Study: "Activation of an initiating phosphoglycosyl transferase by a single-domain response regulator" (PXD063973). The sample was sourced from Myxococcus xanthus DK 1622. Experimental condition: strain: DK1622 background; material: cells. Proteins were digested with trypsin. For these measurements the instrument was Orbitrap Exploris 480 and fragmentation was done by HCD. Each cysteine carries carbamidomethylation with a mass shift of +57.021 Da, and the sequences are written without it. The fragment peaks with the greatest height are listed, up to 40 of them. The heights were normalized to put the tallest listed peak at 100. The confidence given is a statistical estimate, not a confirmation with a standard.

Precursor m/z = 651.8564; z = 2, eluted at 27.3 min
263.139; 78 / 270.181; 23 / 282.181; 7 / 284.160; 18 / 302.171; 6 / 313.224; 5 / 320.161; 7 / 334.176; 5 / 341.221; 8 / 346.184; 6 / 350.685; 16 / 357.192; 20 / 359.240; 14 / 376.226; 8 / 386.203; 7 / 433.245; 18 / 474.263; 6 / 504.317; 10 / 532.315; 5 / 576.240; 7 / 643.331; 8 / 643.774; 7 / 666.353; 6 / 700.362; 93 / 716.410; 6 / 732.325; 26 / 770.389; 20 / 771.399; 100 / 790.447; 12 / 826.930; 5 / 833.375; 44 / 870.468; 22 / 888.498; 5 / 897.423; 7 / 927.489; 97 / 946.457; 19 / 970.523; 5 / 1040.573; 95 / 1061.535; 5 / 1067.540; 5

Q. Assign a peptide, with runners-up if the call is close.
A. {"YVLGVAPEDLAR": "99%"}

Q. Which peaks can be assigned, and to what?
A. 263.139 b2, 270.181 internal VLG, 341.221 internal LGVA, 350.685 y6(2+), 359.240 y3, 376.226 b3, 386.203 y7(2+), 433.245 b4, 474.263 y4, 504.317 a5, 532.315 b5, 700.362 y6, 771.399 y7, 870.468 y8, 927.489 y9, 1040.573 y10
Looks chimeric with: LGWLTGVDDNGR, 2+, precursor 651.82. Ions: 346.184 y3, 357.192 b3, 576.240 y5, 732.325 y7, 833.375 y8, 946.457 y9